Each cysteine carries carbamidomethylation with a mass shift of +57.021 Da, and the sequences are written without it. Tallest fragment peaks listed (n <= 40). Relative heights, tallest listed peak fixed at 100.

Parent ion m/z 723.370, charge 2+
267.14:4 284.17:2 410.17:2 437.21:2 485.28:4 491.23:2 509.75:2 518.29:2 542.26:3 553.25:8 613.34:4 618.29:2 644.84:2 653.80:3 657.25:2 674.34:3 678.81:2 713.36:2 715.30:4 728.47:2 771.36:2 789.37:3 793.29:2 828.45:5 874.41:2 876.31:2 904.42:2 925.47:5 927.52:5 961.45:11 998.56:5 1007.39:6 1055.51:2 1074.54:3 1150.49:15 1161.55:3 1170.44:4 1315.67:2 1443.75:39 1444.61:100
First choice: TGASMAVLETGGPVR (0.90)
Mods: none; Chemical formula: C60H104N18O21S; Intensity explained: 13%; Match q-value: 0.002; Order not fixed by the main ion series: T1-M5, L8-T10, G11-R15
Annotation: 485.28 -> y5 | 828.45 -> y8 +LET | 927.52 -> y9 +V | 998.56 -> y10 +A | 618.29 -> b7 | 961.45 -> b10 +LET | 713.36 -> b8-H2O
Likely co-fragmented peptide: FFDMDHVDYQK/2 at m/z 722.81, with 410.17 -> b3 | 553.25 -> y4 | 793.29 -> b6 | 1007.39 -> b8 | 1170.44 -> b9

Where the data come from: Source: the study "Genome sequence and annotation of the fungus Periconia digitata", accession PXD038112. The biological material was derived from Periconia digitata. Conditions of this sample: strain: Y3 (CNCM I-4278); material: mycelium. The digesting enzyme was trypsin. Analysis was carried out on timsTOF Pro.